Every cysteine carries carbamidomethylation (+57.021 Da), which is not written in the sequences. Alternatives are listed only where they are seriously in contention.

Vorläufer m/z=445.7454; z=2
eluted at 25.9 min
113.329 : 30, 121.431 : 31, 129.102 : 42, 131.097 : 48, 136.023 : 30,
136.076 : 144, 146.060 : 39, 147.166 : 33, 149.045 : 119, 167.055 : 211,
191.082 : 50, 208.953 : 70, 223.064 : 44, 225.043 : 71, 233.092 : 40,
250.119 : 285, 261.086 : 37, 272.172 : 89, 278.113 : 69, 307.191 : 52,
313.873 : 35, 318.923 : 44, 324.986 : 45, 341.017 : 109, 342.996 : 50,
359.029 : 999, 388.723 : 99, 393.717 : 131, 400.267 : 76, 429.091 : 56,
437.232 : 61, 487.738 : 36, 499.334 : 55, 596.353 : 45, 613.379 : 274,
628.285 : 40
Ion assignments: 136.076: imm(Y), 250.119: a2, 261.086: b2-17, 272.172: y2, 278.113: b2, 307.191: y5^2, 388.723: y6^2, 400.267: y3, 437.232: p-17^2, 499.334: y4, 596.353: y5-17, 613.379: y5
Putative peptide: NYNVKPR (prob. 99%)
Precursor mass error: -0.8 ppm
Matched intensity: 35%

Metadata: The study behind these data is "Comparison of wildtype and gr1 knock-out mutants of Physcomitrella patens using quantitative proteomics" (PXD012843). Sample from Physcomitrium patens. Experimental condition: material: protonema; treatment: high light; time: 1 h; mixed genotypes: wild type background (plastid roGFP2 sensor line) and gr1 knockout. For digestion, trypsin was used. The mass spectrometer used was Q Exactive, with HCD as the fragmentation method.